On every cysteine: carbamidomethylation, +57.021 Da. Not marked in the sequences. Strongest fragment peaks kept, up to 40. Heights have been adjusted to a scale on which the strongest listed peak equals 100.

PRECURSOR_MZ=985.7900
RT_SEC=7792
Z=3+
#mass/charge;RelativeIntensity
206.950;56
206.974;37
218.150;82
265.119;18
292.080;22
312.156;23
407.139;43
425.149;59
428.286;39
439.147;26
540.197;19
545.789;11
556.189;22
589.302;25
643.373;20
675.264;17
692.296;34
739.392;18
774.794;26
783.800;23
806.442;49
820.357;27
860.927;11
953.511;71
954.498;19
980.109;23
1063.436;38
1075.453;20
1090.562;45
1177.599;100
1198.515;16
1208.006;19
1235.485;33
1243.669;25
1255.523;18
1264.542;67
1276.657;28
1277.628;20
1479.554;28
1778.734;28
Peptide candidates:
  PVDENHQQDGDEDSLVSHFYTNPIAK (confidence 99%)
Mods: none
Elemental formula: C127H187N35O47
Error: +5.5 ppm
Matched intensity: 71%
Bond coverage: 15 of 25
Protein match: Nuclear pore complex protein Nup98-Nup96 (NUP98, P52948)
Protein positions: 640-665
Protein's organism: Homo sapiens
Measured neutral mass: 2954.348 Da
Peak annotations: y(2) +AK = 218.150 | y(4) +PI = 428.286 | y(6) +TN = 643.373 | y(7) +Y = 806.442 | y(8) +F = 953.511 | y(9) +H = 1090.562 | y(9)^2 = 545.789 | y(10) +S = 1177.599 | y(10)^2 = 589.302 | y(11) +V = 1276.657 | y(15)^2 = 860.927 | b(3) +PVD = 312.156 | b(6) +ENH = 692.296 | b(7) +Q = 820.357 | b(9) +QD = 1063.436 | b(11) +GD = 1235.485 | b(13) +ED = 1479.554 | b(14)^2 +S = 783.800 | b(16) +LV = 1778.734 | b(19)^2 +SHF = 1075.453 | b(22)^2 +YTN = 1264.542 | b(6)-NH3 = 675.264 | b(14)-H2O^2 = 774.794 | b(21)-H2O^2 = 1198.515 | b(22)-H2O^2 = 1255.523 | p-NH3^3 = 980.109 | internal YT = 265.119

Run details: Biological source: Homo sapiens. Sample conditions: strain: OVISE; material: cultured cells; genotype: ARID1A mutant with tet-inducible wild-type ARID1A; treatment: vehicle (DMSO); time: 96 h; medium: RPMI 1640 with 10% fetal calf serum. Protease for the digest: trypsin. Ions fragmented via HCD.